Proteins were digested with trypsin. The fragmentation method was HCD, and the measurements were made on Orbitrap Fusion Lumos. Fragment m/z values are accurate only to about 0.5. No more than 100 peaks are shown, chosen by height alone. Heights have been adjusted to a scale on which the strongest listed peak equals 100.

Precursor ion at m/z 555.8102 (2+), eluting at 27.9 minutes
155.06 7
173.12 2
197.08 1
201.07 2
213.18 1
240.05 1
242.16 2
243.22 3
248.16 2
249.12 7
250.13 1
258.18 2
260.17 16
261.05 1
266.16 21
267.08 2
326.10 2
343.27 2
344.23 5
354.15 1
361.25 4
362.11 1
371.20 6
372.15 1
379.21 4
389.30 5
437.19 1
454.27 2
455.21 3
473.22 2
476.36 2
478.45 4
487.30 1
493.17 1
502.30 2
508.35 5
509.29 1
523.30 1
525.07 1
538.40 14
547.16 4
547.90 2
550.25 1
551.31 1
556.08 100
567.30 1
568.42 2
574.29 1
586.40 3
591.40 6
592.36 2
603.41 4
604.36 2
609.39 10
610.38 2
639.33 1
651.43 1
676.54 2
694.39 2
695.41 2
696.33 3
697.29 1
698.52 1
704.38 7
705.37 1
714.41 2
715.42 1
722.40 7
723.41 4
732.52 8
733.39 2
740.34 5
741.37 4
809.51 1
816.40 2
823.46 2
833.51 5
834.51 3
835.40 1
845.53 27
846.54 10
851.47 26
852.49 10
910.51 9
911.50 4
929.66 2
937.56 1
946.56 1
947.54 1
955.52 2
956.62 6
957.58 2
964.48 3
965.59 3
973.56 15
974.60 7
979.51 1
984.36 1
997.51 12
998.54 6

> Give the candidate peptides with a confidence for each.
- HQIETIELK, almost certain

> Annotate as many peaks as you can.
y2-18 at 242.16, y2-17 at 243.22, b2-18 at 248.16, b2-17 at 249.12, y2 at 260.17, b2 at 266.16, b3-18 at 361.25, b3-18 M+1 at 362.11, b3 at 379.21, y3 at 389.30, y8(2+) at 487.30, y4 at 502.30, b4 at 508.35, b4 M+1 at 509.29, y5-17 at 586.40, b5-18 at 591.40, y5 at 603.41, y5 M+1 at 604.36, b5 at 609.39, b5 M+1 at 610.38, a6 at 694.39, b6-18 at 704.38, y6-18 at 714.41, b6 at 722.40, b6 M+1 at 723.41, y6 at 732.52, y6 M+1 at 733.39, a7 at 823.46, b7-18 at 833.51, y7 at 845.53, y7 M+1 at 846.54, b7 at 851.47, b7 M+1 at 852.49, b8-18 at 946.56, b8-17 at 947.54, b8 at 964.48, y8 at 973.56, y8 M+1 at 974.60

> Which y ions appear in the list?
y2, y3, y4, y5, y6, y7 and y8.

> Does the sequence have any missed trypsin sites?
Missed cleavages: none.